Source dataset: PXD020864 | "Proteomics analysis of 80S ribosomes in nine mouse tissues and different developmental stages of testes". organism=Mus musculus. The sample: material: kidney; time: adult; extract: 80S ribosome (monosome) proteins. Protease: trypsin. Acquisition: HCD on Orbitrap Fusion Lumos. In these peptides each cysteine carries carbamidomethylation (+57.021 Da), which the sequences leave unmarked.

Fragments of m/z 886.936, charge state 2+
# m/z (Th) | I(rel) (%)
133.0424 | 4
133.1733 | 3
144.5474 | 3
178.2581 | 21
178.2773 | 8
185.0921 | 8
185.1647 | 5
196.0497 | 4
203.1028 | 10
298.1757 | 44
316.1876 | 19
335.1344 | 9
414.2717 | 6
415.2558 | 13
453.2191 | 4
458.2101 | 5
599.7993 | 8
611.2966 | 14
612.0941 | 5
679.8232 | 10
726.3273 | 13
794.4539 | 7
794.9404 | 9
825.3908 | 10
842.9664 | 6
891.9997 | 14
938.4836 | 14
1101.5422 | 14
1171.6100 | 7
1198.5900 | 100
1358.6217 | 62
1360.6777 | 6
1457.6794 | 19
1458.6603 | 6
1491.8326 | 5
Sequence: TTLVCPYLVDTGMFR
Probability correct: 99%
Chemical formula: C79H125N19O23S2 | Calculated mass: 1771.8637 Da | Intensity explained: 73% | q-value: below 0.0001 | Observed mass: 1771.857 Da | Order not fixed by the main ion series: T11-R15
Annotated peaks: 611.2966 y5, 726.3273 y6 +D, 825.3908 y7 +V, 938.4836 y8 +L, 1101.5422 y9 +Y, 1198.5900 y10 +P, 599.7993 y10++, 1358.6217 y11 +C, 679.8232 y11++, 1457.6794 y12 +V, 203.1028 b2 +TT, 316.1876 b3 +L, 415.2558 b4 +V, 185.0921 b2-H2O, 298.1757 b3-H2O, 133.0424 C(cam) immonium